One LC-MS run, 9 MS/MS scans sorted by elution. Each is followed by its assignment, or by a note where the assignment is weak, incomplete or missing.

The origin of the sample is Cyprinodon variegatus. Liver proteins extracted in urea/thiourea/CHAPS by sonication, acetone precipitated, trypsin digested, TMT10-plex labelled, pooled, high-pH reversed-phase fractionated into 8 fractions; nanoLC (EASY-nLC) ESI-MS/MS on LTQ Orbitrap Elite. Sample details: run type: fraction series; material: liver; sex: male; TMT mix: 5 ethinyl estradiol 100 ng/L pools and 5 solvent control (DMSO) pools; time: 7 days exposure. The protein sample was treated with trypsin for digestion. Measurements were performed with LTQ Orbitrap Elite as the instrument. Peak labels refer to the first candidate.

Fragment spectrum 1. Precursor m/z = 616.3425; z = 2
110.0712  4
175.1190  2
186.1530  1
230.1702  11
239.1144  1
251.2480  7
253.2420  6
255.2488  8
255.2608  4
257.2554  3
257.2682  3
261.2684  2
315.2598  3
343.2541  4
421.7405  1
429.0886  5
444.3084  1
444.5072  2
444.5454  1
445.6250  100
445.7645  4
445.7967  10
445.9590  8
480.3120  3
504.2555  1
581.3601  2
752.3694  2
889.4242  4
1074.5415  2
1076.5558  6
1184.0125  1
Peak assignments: 175.1190 (y1) | 504.2555 (y4) | 752.3694 (y6) | 889.4242 (y7) | 343.2541 (b1) | 480.3120 (b2) | 581.3601 (b3) | 421.7405 (b5²⁺) | 315.2598 (a1) | 110.0712 (H immonium) | 230.1702 (intact tag)
Putative IDs: {"(tmt)-IHTFNQSR": "90%"}
PTMs: a TMT 6/10/11-plex tag on the N-terminus
Theoretical neutral mass: 1230.6672 Da
Error: +2.6 ppm
Share of listed intensity explained: 18%

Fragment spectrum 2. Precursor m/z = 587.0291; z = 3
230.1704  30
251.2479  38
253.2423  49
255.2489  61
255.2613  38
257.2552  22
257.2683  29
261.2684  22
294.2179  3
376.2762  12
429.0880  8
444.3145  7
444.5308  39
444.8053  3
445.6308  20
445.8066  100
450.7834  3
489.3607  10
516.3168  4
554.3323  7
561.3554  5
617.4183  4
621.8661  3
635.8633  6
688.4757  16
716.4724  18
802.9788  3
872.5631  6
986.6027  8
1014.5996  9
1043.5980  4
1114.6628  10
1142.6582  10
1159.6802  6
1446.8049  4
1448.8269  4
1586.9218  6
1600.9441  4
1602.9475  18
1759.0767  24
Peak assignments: 376.2762 (y1) | 489.3607 (y2) | 617.4183 (y3) | 1043.5980 (y7) | 294.2179 (b1²⁺) | 716.4724 (b2) | 450.7834 (b4²⁺) | 1014.5996 (b5) | 1142.6582 (b6) | 635.8633 (b7²⁺) | 688.4757 (a2) | 986.6027 (a5) | 1114.6628 (a6) | 1759.0767 (p) | 230.1704 (intact tag)
Putative IDs: {"(tmt)-K(tmt)EPSNQQLK(tmt)": "90%"}
PTMs: a TMT 6/10/11-plex tag on the N-terminus, a TMT 6/10/11-plex tag on K1 and a TMT 6/10/11-plex tag on K9
Theoretical neutral mass: 1758.0608 Da
Error: +2.6 ppm
Share of listed intensity explained: 25%
Organism: Cyprinodon variegatus

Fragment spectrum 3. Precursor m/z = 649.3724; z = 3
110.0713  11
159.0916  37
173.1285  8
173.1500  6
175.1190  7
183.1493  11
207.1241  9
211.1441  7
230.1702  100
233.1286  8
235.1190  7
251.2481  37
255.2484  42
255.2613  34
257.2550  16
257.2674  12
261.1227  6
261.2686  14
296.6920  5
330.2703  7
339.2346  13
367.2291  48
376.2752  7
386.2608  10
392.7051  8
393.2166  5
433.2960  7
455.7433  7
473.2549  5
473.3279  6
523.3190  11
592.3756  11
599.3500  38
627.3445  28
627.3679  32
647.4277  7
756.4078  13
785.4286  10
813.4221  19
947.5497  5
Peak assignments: 367.2291 (b1) | 627.3445 (b3) | 813.4221 (b4) | 455.7433 (b5²⁺) | 339.2346 (a1) | 599.3500 (a3) | 785.4286 (a4) | 592.3756 (int PHK(tmt)) | 110.0713 (H immonium) | 159.0916 (W immonium) | 230.1702 (intact tag)
Putative IDs: {"(tmt)-HPYWPHK(tmt)PIAEL": "80%", "another sequence or form": "20%"}

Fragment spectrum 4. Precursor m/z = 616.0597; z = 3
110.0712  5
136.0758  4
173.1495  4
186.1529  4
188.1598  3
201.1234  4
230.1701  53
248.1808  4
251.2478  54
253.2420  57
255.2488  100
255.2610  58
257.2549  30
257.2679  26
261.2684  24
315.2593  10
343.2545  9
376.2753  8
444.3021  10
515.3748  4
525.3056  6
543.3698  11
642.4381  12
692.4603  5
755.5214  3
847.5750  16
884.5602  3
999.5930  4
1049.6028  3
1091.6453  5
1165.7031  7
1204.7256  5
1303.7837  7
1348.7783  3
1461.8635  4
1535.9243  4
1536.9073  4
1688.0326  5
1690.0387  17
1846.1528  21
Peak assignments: 376.2753 (y1) | 847.5750 (y3) | 1091.6453 (y5) | 1204.7256 (y6) | 343.2545 (b1) | 444.3021 (b2) | 543.3698 (b3) | 642.4381 (b4) | 755.5214 (b5) | 884.5602 (b6) | 999.5930 (b7) | 315.2593 (a1) | 515.3748 (a3) | 1846.1528 (p) | 230.1701 (intact tag)
Putative IDs: {"(tmt)-LTVVLEDNK(tmt)K(tmt)": "99%"}
PTMs: a TMT 6/10/11-plex tag on the N-terminus, a TMT 6/10/11-plex tag on K9 and a TMT 6/10/11-plex tag on K10
Theoretical neutral mass: 1845.1544 Da
Error: +1.6 ppm
Share of listed intensity explained: 28%
Organism: Cyprinodon variegatus

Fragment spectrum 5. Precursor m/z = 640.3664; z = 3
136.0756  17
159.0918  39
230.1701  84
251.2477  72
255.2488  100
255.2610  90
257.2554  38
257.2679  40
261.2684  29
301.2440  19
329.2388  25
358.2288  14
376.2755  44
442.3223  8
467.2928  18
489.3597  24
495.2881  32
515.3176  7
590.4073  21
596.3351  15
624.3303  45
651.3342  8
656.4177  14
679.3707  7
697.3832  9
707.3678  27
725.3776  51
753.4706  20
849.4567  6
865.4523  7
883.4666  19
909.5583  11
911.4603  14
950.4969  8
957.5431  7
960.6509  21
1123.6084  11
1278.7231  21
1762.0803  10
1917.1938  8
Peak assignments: 376.2755 (y1) | 489.3597 (y2) | 590.4073 (y3) | 753.4706 (y4) | 909.5583 (y6) | 358.2288 (b1) | 495.2881 (b2) | 624.3303 (b3) | 725.3776 (b4) | 911.4603 (b5) | 1278.7231 (y9-NH3) | 707.3678 (b4-H2O) | 467.2928 (a2) | 596.3351 (a3) | 697.3832 (a4) | 883.4666 (a5) | 136.0756 (Y immonium) | 159.0918 (W immonium) | 230.1701 (intact tag)
Putative IDs: {"(tmt)-QHETWVGVYTLK(tmt)": "99%"}
PTMs: a TMT 6/10/11-plex tag on the N-terminus and a TMT 6/10/11-plex tag on K12
Theoretical neutral mass: 1918.0718 Da
Error: +2.9 ppm
Share of listed intensity explained: 49%
Organism: Cyprinodon variegatus

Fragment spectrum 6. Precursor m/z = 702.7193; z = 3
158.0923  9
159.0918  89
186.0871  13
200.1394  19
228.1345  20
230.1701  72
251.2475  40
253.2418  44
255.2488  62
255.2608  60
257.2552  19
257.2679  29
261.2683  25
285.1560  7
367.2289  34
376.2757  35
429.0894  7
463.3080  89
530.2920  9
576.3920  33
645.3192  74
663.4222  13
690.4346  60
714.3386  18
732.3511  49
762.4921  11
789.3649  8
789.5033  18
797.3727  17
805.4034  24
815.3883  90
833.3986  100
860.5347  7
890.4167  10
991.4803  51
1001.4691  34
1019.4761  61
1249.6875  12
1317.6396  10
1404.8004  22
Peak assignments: 376.2757 (y1) | 463.3080 (y2) | 576.3920 (y3) | 690.4346 (y4) | 789.5033 (y5) | 860.5347 (y6) | 367.2289 (b1) | 530.2920 (b2) | 645.3192 (b3) | 732.3511 (b4) | 833.3986 (b5) | 1019.4761 (b6) | 1317.6396 (b9) | 714.3386 (b4-H2O) | 815.3883 (b5-H2O) | 1001.4691 (b6-H2O) | 805.4034 (a5) | 991.4803 (a6) | 158.0923 (int NA-CO) | 186.0871 (int NA) | 200.1394 (int IN-CO) | 228.1345 (int IN) | 285.1560 (int NAV) | 159.0918 (W immonium) | 230.1701 (intact tag)
Putative IDs: {"(tmt)-HYDSTWINAVNISK(tmt)": "99%"}
PTMs: a TMT 6/10/11-plex tag on the N-terminus and a TMT 6/10/11-plex tag on K14
Theoretical neutral mass: 2105.1311 Da
Error: +2.3 ppm
Share of listed intensity explained: 73%
Organism: Cyprinodon variegatus

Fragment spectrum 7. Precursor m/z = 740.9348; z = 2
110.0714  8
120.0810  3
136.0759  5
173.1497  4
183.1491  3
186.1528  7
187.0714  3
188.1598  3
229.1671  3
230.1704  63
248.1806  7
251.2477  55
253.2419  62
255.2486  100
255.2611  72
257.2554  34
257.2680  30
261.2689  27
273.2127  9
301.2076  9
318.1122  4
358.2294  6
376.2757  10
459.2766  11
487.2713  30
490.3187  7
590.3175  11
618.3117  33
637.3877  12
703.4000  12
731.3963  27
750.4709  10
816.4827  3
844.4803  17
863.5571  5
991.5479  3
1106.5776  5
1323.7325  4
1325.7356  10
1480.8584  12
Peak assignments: 376.2757 (y1) | 490.3187 (y2) | 637.3877 (y3) | 750.4709 (y4) | 863.5571 (y5) | 301.2076 (b1) | 358.2294 (b2) | 487.2713 (b3) | 618.3117 (b4) | 731.3963 (b5) | 844.4803 (b6) | 991.5479 (b7) | 273.2127 (a1) | 459.2766 (a3) | 590.3175 (a4) | 703.4000 (a5) | 816.4827 (a6) | 1480.8584 (p) | 318.1122 (int GEM) | 120.0810 (F immonium) | 230.1704 (intact tag)
Putative IDs: {"(tmt)-AGEMLLFNK(tmt)": "99%"}
PTMs: a TMT 6/10/11-plex tag on the N-terminus and a TMT 6/10/11-plex tag on K9
Theoretical neutral mass: 1479.8525 Da
Error: +1.7 ppm
Share of listed intensity explained: 40%
Organism: Cyprinodon variegatus

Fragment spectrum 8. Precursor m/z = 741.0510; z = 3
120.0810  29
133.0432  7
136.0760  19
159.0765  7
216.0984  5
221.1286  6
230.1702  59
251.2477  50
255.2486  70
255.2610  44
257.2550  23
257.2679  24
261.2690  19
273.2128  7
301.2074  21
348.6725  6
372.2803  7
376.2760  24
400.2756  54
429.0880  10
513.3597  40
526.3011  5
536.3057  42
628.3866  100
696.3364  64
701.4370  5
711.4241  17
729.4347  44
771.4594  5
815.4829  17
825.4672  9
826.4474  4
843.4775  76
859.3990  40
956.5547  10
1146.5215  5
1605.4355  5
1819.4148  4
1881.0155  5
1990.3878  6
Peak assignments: 376.2760 (y1) | 536.3057 (y2) | 696.3364 (y3) | 348.6725 (y3²⁺) | 859.3990 (y4) | 301.2074 (b1) | 400.2756 (b2) | 513.3597 (b3) | 628.3866 (b4) | 729.4347 (b5) | 843.4775 (b6) | 956.5547 (b7) | 1146.5215 (y7-H2O) | 711.4241 (b5-H2O) | 825.4672 (b6-H2O) | 826.4474 (b6-NH3) | 273.2128 (a1) | 372.2803 (a2) | 701.4370 (a5) | 815.4829 (a6) | 159.0765 (int TG) | 216.0984 (int TN) | 120.0810 (F immonium) | 133.0432 (C(cam) immonium) | 136.0760 (Y immonium) | 230.1702 (intact tag)
Putative IDs: {"(tmt)-AVIDTNLTGTFYC(cam)C(cam)K(tmt)": "99%"}
PTMs: a TMT 6/10/11-plex tag on the N-terminus, carbamidomethylation on C13, carbamidomethylation on C14 and a TMT 6/10/11-plex tag on K15
Theoretical neutral mass: 2220.1325 Da
Error: -0.6 ppm
Share of listed intensity explained: 72%
Organism: Cyprinodon variegatus

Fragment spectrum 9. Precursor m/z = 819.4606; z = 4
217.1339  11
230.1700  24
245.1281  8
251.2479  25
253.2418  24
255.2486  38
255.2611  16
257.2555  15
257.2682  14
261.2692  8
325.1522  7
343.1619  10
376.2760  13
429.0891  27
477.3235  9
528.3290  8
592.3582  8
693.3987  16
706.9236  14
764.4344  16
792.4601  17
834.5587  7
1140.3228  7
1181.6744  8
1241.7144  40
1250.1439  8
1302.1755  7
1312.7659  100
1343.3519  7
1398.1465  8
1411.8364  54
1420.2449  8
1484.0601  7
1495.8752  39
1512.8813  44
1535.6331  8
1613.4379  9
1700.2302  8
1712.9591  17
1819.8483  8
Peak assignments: 376.2760 (y1) | 477.3235 (y2) | 693.3987 (y4) | 764.4344 (y5) | 528.3290 (b5²⁺) | 1312.7659 (b7) | 1411.8364 (b8) | 1512.8813 (b9) | 792.4601 (b10²⁺) | 1712.9591 (b11) | 217.1339 (int PF-CO) | 245.1281 (int PF) | 343.1619 (int PSSA) | 230.1700 (intact tag)
Putative IDs: {"(tmt)-K(tmt)LPEEWAVTAEPFVPSSAIASETK(tmt)": "90%"}
PTMs: a TMT 6/10/11-plex tag on the N-terminus, a TMT 6/10/11-plex tag on K1 and a TMT 6/10/11-plex tag on K24
Theoretical neutral mass: 3273.8105 Da
Error: +0.8 ppm
Share of listed intensity explained: 48%